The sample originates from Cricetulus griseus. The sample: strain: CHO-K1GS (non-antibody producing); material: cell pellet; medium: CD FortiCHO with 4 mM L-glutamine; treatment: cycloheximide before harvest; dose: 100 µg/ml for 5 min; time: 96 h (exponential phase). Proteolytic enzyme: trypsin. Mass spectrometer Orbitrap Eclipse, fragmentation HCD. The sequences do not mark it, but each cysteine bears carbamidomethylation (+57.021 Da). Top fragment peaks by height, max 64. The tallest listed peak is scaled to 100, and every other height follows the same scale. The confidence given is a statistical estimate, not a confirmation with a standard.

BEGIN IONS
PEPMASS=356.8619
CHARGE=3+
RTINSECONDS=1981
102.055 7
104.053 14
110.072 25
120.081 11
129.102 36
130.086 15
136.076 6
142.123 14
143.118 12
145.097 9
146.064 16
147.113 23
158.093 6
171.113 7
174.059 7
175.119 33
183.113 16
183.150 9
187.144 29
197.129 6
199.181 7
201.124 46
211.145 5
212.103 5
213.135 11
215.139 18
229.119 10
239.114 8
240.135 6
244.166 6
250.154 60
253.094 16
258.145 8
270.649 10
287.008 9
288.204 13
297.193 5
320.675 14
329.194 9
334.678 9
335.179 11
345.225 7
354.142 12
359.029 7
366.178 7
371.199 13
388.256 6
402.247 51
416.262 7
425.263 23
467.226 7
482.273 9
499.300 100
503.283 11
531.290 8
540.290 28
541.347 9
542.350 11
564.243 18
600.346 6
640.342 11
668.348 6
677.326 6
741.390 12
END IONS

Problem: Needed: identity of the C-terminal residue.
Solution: Lysine (K).

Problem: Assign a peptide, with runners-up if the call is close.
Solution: VEVTHDLQK (0.99)

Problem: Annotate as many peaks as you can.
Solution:
E immonium: 102.06
H immonium: 110.07
y1-H2O: 129.10
y1-NH3: 130.09
y1: 147.11
a2: 201.12
b2: 229.12
y2-NH3: 258.15
y5 2+: 320.68
internal THD: 354.14
internal HDL: 366.18
y6 2+: 371.20
y3: 388.26
internal EVTH: 467.23
y4: 503.28
y5: 640.34
y6: 741.39

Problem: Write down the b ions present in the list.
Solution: b2.